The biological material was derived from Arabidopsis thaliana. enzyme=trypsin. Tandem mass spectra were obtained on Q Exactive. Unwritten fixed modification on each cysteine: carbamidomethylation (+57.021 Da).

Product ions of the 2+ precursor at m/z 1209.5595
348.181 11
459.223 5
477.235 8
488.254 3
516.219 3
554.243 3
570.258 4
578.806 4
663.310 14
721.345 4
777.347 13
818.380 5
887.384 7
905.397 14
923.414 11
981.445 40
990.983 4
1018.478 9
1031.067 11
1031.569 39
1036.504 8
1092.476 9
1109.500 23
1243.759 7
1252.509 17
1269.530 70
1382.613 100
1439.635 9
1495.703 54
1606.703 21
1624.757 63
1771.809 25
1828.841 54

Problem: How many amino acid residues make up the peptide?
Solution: Peptide length = 22 residues.

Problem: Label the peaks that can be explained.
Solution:
y3 +SNK: 348.181
y4 +E: 477.235
y5 +W: 663.310
y6 +N: 777.347
y8 +GF: 981.445
y9 +Q: 1109.500
y10 +C: 1269.530
y11 +L: 1382.613
y12 +I: 1495.703
y13 +E: 1624.757
y14 +F: 1771.809
y15 +G: 1828.841
b10: 923.414
b11 +I: 1036.504
y4-H2O: 459.223
y9-NH3: 1092.476
y10-NH3: 1252.509
b10-H2O: 905.397
b11-H2O: 1018.478

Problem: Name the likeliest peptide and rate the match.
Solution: ISSGTGSGFEILCQGFNWESNK - 99%

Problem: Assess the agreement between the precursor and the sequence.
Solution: The calculated m/z equals 1209.5552; accordingly, the error equals +3.6 ppm.

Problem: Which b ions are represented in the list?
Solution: b10 and b11.

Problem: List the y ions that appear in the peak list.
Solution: y3, y4, y5, y6, y8, y9, y10, y11, y12, y13, y14 and y15.

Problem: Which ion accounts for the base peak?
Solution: You are looking at y11 at m/z 1382.613, which corresponds to the last 11 residues (LCQGFNWESNK), charge 1+.